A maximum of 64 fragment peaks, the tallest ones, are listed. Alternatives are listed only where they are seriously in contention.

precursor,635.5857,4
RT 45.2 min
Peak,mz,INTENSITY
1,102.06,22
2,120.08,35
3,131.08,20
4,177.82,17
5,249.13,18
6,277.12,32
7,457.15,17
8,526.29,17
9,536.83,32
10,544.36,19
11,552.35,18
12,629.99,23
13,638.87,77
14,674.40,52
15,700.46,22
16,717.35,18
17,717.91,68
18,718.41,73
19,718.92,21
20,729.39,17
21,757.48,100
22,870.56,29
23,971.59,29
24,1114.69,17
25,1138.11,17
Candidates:
1. EFLQTEDELSAGFTTIGGVLAGRK (confidence 0.90)
Chemical formula: C112H179N29O38; Mass error: +6.7 ppm; Intensity explained: 75%; Backbone bonds with an ion: 10 of 23; Protein match: Ferredoxin oxidoreductase (GFC01_08280, A0A6N7IS17)
Explained peaks:
m/z 544.36: y5+
m/z 700.46: y7+ +GV
m/z 757.48: y8+ +G
m/z 870.56: y9+ +I
m/z 971.59: y10+ +T
m/z 536.83: y11++ +T
m/z 638.87: y13++ +GF
m/z 674.40: y14++ +A
m/z 717.91: y15++ +S
m/z 277.12: b2+ +EF
m/z 102.06: a1+
m/z 249.13: a2+
m/z 120.08: immonium F
m/z 718.41: y15++ isotope

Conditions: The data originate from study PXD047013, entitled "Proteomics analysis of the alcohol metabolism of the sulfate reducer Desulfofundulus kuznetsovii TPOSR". Sample: Desulfofundulus sp. TPOSR. Recorded for this sample: strain: TPOSR (DSM 110707); genome: GCF_011393055.1; material: cells; treatment: methanol (20 mM) as electron donor; time: mid-exponential phase. The proteins were cleaved with trypsin. Instrument: Orbitrap Exploris 480, HCD.